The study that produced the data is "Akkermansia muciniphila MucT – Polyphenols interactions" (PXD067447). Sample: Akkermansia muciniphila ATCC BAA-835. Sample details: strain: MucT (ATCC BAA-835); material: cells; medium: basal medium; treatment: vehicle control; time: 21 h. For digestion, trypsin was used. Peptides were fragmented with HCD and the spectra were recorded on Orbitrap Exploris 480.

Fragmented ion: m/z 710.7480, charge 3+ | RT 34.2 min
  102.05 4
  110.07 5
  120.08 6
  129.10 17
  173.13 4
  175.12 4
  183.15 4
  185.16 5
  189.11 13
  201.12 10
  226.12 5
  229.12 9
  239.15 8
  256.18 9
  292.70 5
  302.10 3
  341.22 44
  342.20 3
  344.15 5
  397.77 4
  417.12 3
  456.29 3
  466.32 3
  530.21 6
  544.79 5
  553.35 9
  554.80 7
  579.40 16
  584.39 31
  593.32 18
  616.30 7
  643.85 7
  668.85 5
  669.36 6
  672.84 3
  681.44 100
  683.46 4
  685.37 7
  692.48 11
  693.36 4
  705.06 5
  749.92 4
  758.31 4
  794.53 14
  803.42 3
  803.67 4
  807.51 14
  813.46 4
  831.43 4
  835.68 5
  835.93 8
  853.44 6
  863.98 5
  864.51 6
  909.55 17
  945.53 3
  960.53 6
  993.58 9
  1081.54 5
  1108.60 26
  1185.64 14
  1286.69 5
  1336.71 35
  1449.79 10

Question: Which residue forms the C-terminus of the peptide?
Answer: Residue: lysine (K).

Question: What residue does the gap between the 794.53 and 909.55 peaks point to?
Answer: With a residue mass of 115.03, aspartate (D) matches the gap of 115.02.

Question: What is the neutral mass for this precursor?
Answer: Neutral mass: 2129.222 Da; formula: (m/z − 1.00728) × 3.

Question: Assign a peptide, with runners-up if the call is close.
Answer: VRPLILDGEDLDLPPALRK
Confidence: 99%
Competing matches: nothing close

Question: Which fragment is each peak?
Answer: 584.39 is y5, 292.70 is y5^2, 681.44 is y6, 341.22 is y6^2, 794.53 is y7, 397.77 is y7^2, 909.55 is y8, 256.18 is b2, 466.32 is b4, 579.40 is b5, 692.48 is b6, 807.51 is b7, 993.58 is b9, 1108.60 is b10, 554.80 is b10^2, 1336.71 is b12, 1449.79 is b13, 129.10 is y1-18, 239.15 is b2-17, 120.08 is b2-17^2, 201.12 is internal-LD-28, 229.12 is internal-LD, 302.10 is internal-DGE, 342.20 is internal-ILD, 344.15 is internal-DLD, 417.12 is internal-DGED, 102.05 is immonium E
Probably mixed in: CIDKTKEQGIDLIVTPQFKYYLAR, charge 4, m/z 711.38; its peaks: 175.12 is y1, 685.37 is y5, 813.46 is y6, 960.53 is y7, 1185.64 is y9, 1286.69 is y10